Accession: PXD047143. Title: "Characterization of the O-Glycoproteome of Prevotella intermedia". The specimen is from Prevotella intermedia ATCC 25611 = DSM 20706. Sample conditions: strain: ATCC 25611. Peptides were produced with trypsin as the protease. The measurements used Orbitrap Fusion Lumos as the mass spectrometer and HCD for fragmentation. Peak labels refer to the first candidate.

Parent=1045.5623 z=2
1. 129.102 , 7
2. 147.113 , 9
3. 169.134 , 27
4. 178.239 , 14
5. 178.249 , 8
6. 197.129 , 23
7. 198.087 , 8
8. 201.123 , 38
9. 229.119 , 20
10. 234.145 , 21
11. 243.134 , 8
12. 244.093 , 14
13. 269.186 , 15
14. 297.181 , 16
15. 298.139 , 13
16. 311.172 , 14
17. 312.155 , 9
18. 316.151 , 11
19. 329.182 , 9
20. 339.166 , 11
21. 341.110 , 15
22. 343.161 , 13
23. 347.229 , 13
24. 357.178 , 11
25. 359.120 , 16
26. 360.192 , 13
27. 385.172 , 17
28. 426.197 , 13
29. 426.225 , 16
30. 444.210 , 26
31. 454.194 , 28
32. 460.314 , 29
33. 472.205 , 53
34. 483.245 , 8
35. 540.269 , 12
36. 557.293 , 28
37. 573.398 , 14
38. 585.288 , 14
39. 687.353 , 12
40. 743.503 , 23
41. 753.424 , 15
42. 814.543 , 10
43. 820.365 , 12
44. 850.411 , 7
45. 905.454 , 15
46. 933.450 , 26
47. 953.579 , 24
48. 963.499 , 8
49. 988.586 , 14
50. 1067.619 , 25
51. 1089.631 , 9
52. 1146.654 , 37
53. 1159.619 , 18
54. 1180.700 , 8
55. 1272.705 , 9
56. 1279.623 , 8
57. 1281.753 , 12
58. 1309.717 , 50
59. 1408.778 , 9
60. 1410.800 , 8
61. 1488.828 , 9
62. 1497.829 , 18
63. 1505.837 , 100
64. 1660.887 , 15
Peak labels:
y1: 147.11
y2: 234.15
y3: 347.23
y4: 460.31
y5: 573.40
y7: 743.50
y8: 814.54
y9: 988.59
y10: 1089.63
y11: 1146.65
y12: 1309.72
y13: 1408.78
y14: 1505.84
y14^2: 753.42
b2: 229.12
b5: 472.21
b6: 585.29
y1-H2O: 129.10
b5-H2O: 454.19
a2: 201.12
a5: 444.21
a6: 557.29
internal-PV-CO: 169.13
internal-PV: 197.13
internal-IE: 243.13
internal-EGG: 244.09
internal-IEGG: 357.18
internal-PVY: 360.19
Assignment: DIEGGLPVYGTC(pam)AGLILLSK (high)
Formula: C94H156N22O29S
Theoretical neutral mass: 2089.1129 Da
Error: -1.4 ppm
Source protein: Pyridoxal 5'-phosphate synthase subunit PdxT (pdxT, A0A0S3UJW0)
Location: 68-87
Taxon: Prevotella intermedia
Precursor neutral mass: 2089.110 Da
Order taken from the database: D1-I2, E3-G5, G14-L15